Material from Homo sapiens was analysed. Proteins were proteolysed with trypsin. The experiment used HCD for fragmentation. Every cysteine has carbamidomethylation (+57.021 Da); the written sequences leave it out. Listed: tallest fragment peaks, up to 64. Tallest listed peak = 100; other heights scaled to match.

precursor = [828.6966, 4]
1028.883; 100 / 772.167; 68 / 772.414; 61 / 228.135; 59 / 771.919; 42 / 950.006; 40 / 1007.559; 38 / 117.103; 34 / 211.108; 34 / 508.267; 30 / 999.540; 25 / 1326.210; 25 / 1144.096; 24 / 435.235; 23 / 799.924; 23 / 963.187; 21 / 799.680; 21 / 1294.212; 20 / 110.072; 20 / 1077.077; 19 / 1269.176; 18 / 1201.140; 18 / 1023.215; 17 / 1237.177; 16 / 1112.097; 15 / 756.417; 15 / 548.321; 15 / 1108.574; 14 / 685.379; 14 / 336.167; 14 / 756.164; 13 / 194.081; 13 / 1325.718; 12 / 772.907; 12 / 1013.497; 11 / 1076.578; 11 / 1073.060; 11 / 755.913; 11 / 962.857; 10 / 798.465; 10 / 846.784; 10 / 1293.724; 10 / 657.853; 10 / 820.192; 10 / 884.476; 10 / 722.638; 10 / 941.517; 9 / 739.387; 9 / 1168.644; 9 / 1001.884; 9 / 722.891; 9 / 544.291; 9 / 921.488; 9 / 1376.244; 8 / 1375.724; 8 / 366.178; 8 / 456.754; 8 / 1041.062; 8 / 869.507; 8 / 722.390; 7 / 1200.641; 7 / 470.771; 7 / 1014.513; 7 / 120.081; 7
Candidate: VQPTHVIHLAAM(+15.99)VGGLFRNIKYNLDFWR
Match confidence: highly likely
Elemental formula: C154H235N43O37S | Theoretical neutral mass: 3310.7550 Da | Precursor mass error: +0.7 ppm | Intensity explained: 69% | Cleavages seen: 13 of 27 | Source protein: GDP-L-fucose synthase (GFUS, Q13630) | Position in protein: 61-88 | Order taken from the database: V1-Q2, P3-T4, H5-V6, G15-K21, Y22-D25, F26-R28
Peaks accounted for:
  110.07 Imm-H
  120.08 Imm-F
  211.11 b2-17
  228.14 b2
  336.17 int PTH
  435.24 int PTHV
  456.75 b8(2+)
  508.27 y3
  548.32 int PTHVI
  657.85 b12(2+)
  685.38 int PTHVIH
  739.39 y18(3+)
  771.92 y26(4+)
  772.17 y26(4+) 13C
  772.41 y26(4+) 13C2
  884.48 y13-17(2+)
  921.49 y14(2+)
  950.01 y15(2+)
  962.86 y24(3+)
  963.19 y24(3+) 13C
  999.54 y16(2+)
  1013.50 y7
  1028.88 y26(3+)
  1041.06 y17-64(2+)
  1073.06 y17(2+)
  1076.58 y18-64(2+)
  1077.08 y18-64(2+) 13C
  1108.57 y18(2+)
  1112.10 y19-64(2+)
  1144.10 y19(2+)
  1168.64 y20-64(2+)
  1200.64 y20(2+)
  1201.14 y20(2+) 13C
  1269.18 y21(2+)
  1325.72 y22(2+)
  1326.21 y22(2+) 13C